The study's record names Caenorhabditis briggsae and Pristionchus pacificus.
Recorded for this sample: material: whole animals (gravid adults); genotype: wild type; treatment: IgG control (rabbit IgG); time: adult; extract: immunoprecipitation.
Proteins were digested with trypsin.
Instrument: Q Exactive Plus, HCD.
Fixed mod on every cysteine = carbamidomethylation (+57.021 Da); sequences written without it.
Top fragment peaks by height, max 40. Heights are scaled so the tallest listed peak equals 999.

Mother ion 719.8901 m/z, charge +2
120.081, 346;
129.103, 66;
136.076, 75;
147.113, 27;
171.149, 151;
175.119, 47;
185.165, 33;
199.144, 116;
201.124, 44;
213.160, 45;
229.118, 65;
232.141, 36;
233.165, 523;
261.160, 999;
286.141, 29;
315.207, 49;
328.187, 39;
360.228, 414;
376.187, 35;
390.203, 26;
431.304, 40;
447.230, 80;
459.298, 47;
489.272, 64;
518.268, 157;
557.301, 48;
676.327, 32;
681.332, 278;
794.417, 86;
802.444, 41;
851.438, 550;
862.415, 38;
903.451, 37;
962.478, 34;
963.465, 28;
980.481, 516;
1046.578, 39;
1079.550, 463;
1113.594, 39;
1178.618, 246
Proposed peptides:
* FLVVEGLYANTGR (0.99)
Calculated monoisotopic mass: 1437.7616 Da
Intensity explained: 91%
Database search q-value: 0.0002
Residues whose order the peaks leave open: F1-L2, N10-T11
Peak labels: 120.081 = imm. F; 136.076 = imm. Y; 171.149 = VV-CO internal; 175.119 = y1+; 185.165 = LV-CO internal; 199.144 = VV internal; 201.124 = VE-CO internal; 213.160 = LV internal; 229.118 = VE internal; 232.141 = y2+; 233.165 = a2+; 261.160 = b2+; 286.141 = VEG internal; 328.187 = VVE internal; 360.228 = b3+; 431.304 = a4+; 447.230 = y4+; 459.298 = b4+; 518.268 = y5+; 681.332 = y6+; 794.417 = y7+; 851.438 = y8+; 962.478 = y9-H2O+; 980.481 = y9+; 1079.550 = y10+; 1178.618 = y11+